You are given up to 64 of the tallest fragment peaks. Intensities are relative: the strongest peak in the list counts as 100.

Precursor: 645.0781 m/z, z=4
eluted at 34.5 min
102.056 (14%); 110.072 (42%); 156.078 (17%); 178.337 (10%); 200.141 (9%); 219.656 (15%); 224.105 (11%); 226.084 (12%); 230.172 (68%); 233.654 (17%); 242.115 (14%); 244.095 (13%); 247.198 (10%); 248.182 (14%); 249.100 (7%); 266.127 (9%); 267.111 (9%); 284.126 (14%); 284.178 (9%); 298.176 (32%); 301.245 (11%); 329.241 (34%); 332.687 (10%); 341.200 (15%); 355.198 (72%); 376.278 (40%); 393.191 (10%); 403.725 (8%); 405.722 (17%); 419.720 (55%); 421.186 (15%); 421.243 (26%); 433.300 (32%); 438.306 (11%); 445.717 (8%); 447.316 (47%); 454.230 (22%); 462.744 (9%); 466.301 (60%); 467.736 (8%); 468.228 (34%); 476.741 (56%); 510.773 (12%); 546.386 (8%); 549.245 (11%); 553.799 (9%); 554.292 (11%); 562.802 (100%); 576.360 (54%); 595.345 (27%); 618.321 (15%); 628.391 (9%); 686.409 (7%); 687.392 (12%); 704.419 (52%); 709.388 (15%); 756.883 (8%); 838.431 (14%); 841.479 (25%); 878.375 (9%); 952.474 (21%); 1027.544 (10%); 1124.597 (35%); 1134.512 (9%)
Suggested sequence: [+229.1629]-VHENENIGTTEPGEHQEAK[+229.1629] (99%)
Molecular formula: C103[13C]8H175N29[15N]2O39
Calculated mass: 2576.2873 Da
Share of listed intensity explained: 80%
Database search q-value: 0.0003
Fragment ions: {"y8++": 562.802, "b4++": 355.198, "intact tag": 230.172, "b2+": 466.301, "b6++": 476.741, "b5++": 419.720, "y3+": 576.360, "y4+": 704.419, "y2+": 447.316, "immonium H": 110.072, "y1+": 376.278, "y8+": 1124.597, "b6-NH3++": 468.228, "b1+": 329.241, "b3++": 298.176, "b3+": 595.345, "y5++": 421.243, "y5+": 841.479, "b6+": 952.474, "b2++": 233.654, "b4+": 709.388, "y9-H2O++": 618.321, "int. PGEH": 421.186, "immonium E": 102.056, "b5+": 838.431, "int. EPG": 284.126, "int. EN": 244.095, "y4-NH3+": 687.392, "int. EN-H2O": 226.084, "y8-NH3++": 554.292, "int. PGEHQ": 549.245, "a2+": 438.306, "a1+": 301.245, "y7+": 1027.544, "y8-H2O++": 553.799, "int. HQ": 266.127, "int. HE": 267.111, "b6-H2O++": 467.736, "y12++": 756.883, "int. HE-H2O": 249.100, "y4-H2O+": 686.409}

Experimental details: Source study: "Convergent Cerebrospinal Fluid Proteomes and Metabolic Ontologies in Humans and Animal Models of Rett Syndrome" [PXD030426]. The study covers Homo sapiens and Rattus norvegicus. The digestion used trypsin. Instrument used: Orbitrap Fusion Lumos. Fragmentation used: HCD.